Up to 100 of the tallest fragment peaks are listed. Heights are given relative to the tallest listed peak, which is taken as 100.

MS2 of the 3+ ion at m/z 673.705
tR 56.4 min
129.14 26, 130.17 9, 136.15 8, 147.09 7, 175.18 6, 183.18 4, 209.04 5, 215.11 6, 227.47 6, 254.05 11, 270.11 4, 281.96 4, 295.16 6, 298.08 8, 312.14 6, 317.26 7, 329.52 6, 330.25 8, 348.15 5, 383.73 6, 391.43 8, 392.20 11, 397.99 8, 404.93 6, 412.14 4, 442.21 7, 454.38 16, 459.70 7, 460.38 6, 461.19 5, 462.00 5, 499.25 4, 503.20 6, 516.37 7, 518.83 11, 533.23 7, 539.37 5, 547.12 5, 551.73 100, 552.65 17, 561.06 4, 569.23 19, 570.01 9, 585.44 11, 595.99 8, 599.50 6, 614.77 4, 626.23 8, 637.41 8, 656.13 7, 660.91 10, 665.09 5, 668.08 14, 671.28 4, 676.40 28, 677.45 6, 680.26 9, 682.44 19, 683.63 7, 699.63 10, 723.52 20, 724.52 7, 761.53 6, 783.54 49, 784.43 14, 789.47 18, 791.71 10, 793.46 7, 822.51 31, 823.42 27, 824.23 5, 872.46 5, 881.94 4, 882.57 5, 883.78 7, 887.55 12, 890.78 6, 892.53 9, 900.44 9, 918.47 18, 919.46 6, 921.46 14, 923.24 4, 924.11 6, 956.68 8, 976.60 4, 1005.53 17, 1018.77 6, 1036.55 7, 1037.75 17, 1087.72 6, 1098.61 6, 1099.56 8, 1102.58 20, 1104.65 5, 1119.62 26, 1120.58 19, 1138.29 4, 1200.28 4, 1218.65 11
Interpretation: AAVRPDLVVDTVTLDHAAR [firm]
Elemental formula: C87H147N27O28
Theoretical neutral mass: 2018.0909 Da
Cleavages seen: 11 of 18
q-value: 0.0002
Protein match: Urease accessory protein UreE (ureE, A0A1S1P7K5)
Protein positions: 11-29
Organism: Methylorubrum extorquens
Precursor neutral mass: 2018.093 Da
Order not shown by the fragments: A1-L7, L14-D15
Annotation:
| m/z | ion |
|---|---|
| 783.54 | y7 or b15(2+) |
| 822.51 | b8 |
| 1119.62 | b11-18 |
| 723.52 | b7 |
| 569.23 | y5 or b11(2+) |
| 682.44 | y6 |
| 1120.58 | b11-18 M+1 |
| 454.38 | y4 |
| 668.08 | precursor-18(3+) |
| 921.46 | b9 |
| 887.55 | b17(2+) |
| 518.83 | b10(2+) |
| 1218.65 | b12-18 |
| 392.20 | y7(2+) |
| 724.52 | b7 M+1 |
| 683.63 | y6 M+1 |
| 317.26 | y3 |
| 1036.55 | b10 |
| 599.50 | y11(2+) |
| 175.18 | y1 |
| 1098.61 | y10 |
| 882.57 | y8 |
| 923.24 | b18(2+) |

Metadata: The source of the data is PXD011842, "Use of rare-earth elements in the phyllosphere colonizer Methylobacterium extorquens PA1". The sample material stems from Methylorubrum extorquens PA1. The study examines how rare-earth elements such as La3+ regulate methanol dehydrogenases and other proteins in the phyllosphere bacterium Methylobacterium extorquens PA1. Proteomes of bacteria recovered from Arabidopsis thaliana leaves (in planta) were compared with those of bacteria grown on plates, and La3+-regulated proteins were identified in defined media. Conditions of this sample: strain: PA1; material: bacterial cells. The proteins underwent trypsin digestion. Instrument: Orbitrap Fusion (fragmentation by HCD). Fragments were measured at unit resolution, so match them within 0.5 m/z.